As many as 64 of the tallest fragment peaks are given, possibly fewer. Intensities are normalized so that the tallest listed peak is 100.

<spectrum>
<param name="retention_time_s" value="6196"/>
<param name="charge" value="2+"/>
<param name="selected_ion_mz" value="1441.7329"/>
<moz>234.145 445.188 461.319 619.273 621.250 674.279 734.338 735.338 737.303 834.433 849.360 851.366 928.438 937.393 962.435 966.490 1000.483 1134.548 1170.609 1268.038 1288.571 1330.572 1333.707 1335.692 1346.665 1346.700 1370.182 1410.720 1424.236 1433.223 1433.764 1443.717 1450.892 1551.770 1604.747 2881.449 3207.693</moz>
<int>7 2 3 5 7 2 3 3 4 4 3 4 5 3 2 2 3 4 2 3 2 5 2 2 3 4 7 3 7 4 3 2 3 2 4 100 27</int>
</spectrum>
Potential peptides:
1. DASM[Oxidation]SILDIGLLTGFTVNTNDLDLLSK (0.60)
2. another sequence or form (0.40)
Fragment ions: 234.15 is y2+, 621.25 is b6+, 734.34 is b7+, 849.36 is b8+, 962.44 is b9+, 1346.70 is b13+, 1433.22 is prec-NH3++

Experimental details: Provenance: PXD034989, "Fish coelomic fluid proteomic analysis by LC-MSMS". Proteins were subjected to digestion with trypsin. Measured on timsTOF Pro.